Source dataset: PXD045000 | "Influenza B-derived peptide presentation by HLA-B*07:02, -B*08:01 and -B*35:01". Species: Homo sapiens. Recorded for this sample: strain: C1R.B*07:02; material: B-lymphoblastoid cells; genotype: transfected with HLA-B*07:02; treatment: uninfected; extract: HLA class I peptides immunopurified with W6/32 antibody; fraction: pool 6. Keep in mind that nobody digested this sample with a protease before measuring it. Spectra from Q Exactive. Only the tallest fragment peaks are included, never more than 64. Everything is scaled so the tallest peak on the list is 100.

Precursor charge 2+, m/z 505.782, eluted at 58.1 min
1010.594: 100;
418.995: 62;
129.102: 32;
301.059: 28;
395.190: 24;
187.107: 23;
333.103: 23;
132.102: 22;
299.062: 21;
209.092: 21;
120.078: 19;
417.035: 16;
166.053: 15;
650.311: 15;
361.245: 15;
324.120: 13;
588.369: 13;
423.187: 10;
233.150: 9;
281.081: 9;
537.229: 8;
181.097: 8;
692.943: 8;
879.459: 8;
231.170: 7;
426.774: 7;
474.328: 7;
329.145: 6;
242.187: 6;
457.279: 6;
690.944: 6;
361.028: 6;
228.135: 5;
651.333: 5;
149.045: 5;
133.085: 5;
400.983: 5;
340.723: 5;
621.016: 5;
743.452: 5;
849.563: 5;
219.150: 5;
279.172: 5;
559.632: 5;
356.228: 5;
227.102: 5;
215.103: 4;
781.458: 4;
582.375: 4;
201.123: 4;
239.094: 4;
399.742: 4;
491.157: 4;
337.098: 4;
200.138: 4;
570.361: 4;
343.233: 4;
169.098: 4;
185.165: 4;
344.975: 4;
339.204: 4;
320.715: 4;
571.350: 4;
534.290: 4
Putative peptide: [Gln->pyro-Glu]-QPDVNLKTL 99%
Modifications: cyclisation to pyroglutamate on the N-terminus
Theoretical neutral mass: 1009.5444 Da
Cleavages seen: 7 of 8
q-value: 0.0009
Protein match: Flap endonuclease GEN homolog 1 (GEN1, Q17RS7)
Protein positions: 690-698
Organism: Homo sapiens
Precursor neutral mass: 1009.549 Da
Fragment assignments: y1 (132.102); a2 (181.097); b2 (209.092); y2 (233.150); b3 (324.120); internal DVN (329.145); y3-H2O (343.233); internal NLK (356.228); y3 (361.245); a4 (395.190); b4 (423.187); internal NLKT (457.279); y4 (474.328); b5 (537.229); y5-H2O (570.361); y5-NH3 (571.350); y5 (588.369); b6 (650.311); b8 (879.459)